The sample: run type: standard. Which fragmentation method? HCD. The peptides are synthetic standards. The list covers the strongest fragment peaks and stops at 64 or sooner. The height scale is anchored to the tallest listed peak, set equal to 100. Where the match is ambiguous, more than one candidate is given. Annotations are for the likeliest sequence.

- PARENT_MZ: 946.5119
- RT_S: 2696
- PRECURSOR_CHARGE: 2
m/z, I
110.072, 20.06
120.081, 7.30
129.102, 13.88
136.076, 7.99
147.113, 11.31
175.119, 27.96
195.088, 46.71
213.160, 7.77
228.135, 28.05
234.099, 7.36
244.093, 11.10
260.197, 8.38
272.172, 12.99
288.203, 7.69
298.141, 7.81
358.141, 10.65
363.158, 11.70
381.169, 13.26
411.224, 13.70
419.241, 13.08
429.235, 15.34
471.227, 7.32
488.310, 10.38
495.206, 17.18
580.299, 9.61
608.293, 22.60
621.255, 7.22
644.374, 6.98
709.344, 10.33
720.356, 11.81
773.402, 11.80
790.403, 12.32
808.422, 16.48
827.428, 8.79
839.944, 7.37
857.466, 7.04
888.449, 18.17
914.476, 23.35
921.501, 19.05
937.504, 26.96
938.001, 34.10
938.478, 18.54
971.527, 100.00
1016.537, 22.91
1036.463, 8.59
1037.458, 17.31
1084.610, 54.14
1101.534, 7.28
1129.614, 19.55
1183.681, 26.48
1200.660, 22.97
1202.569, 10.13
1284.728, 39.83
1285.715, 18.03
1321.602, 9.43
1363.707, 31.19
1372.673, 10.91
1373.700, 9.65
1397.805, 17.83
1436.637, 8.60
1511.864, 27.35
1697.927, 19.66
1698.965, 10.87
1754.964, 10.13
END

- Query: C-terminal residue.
  It is arginine (R).

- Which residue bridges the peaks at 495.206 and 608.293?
  It works out to 113.087, which fits leucine or isoleucine (L/I) (residue mass 113.084).

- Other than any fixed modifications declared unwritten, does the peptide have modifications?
  Negative.

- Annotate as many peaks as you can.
  175.119 [y1 +R]; 288.203 [y2 +L]; 488.310 [y4 +SI]; 971.527 [y9]; 1084.610 [y10 +L]; 1183.681 [y11 +V]; 1284.728 [y12 +T]; 1397.805 [y13 +L]; 1511.864 [y14 +N]; 1697.927 [y15 +W]; 1754.964 [y16 +G]; 195.088 [b2 +HG]; 381.169 [b3 +W]; 495.206 [b4 +N]; 608.293 [b5 +L]; 709.344 [b6 +T]; 808.422 [b7 +V]; 921.501 [b8 +L]; 429.235 [y8-NH3++]; 363.158 [b3-H2O]; 790.403 [b7-H2O]; 580.299 [a5]; 937.504 [p-H2O++]; 938.001 [p-NH3++]; 213.160 [int(VL)]; 228.135 [int(NL)]; 110.072 [imm(H)]

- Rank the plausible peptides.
  - HGWNLTVLPNNTGSILR, secure

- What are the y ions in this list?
  y1, y2, y4, y9, y10, y11, y12, y13, y14, y15 and y16.

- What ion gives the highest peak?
  m/z 971.527 represents y9, namely the last 9 residues (PNNTGSILR), charge 1+.